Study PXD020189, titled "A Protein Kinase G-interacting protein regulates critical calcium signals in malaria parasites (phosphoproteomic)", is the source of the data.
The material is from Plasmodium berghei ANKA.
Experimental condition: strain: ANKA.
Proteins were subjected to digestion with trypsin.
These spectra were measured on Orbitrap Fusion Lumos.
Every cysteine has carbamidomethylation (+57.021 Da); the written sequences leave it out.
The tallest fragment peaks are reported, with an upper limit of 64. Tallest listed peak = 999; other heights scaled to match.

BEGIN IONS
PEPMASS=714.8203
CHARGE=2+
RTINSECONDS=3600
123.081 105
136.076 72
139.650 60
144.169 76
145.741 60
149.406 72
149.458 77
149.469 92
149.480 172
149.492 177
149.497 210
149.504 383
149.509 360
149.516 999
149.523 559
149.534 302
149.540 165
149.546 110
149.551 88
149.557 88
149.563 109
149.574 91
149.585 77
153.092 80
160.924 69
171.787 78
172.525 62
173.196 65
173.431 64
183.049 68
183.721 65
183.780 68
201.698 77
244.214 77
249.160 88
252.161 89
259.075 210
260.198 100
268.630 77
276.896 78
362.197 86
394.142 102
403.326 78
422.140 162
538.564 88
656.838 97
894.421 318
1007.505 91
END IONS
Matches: {"[-17.0265]-QM[+15.9949]YICNSCLLK": "90%"}
Modified residues: cyclisation to pyroglutamate on the N-terminus and oxidation on M2 | Monoisotopic mass: 1427.6247 Da | Explained intensity: 15% | Backbone bonds with an ion: 4 of 10 | From protein: DNA polymerase (PBANKA_0613200, A0A509AH41) | Measured neutral mass: 1427.626 Da | Order taken from the database: Q1-M2, C5-L9, L10-K11
Assigned peaks: 136.076 immonium Y, 259.075 b2, 260.198 y2, 394.142 a3, 422.140 b3, 894.421 y7, 1007.505 y8